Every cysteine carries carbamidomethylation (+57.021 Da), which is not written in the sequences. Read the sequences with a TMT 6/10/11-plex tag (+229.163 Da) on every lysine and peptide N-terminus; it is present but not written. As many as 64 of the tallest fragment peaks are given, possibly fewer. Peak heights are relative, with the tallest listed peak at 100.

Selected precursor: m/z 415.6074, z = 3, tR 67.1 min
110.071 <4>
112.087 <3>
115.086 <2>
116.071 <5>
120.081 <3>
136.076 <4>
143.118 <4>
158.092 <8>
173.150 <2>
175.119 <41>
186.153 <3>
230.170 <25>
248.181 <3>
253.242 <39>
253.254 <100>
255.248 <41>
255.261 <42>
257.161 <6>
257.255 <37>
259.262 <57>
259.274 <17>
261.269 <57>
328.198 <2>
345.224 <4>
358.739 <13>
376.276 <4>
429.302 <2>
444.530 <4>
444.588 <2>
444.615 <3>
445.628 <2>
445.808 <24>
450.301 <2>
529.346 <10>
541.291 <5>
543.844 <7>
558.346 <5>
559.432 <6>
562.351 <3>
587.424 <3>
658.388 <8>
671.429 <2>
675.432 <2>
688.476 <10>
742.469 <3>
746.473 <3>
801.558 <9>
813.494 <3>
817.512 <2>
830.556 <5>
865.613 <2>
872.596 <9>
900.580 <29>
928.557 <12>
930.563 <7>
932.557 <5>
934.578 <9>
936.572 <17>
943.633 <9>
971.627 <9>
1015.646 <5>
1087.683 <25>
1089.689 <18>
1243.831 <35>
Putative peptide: KELAAVR (prob. 0.98)
Modifications: only the fixed ones
Theoretical neutral mass: 1243.8018 Da
Error: -1.1 ppm
Intensity explained: 20%
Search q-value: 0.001
Assignments:
175.119,y1 +R
345.224,y3 +AV
529.346,y5 +LA
658.388,y6 +E
587.424,b1 +K
358.739,b2 2+ +E
971.627,b5 +LAA
158.092,y1-NH3
257.161,y2-NH3
328.198,y3-NH3
559.432,a1
688.476,a2
801.558,a3
943.633,a5
112.087,R-NH3 immonium
230.170,tag ion

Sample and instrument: Sample from Mytilus galloprovincialis. Sample conditions: material: oocytes; multiplexed conditions: seawater control, DMSO 1.5 M, ethylene glycol 1.5 M, each cryoprotectant with flash freezing or monitored slow freezing; fraction: 5. Protease: trypsin. Which instrument? LTQ Orbitrap Elite.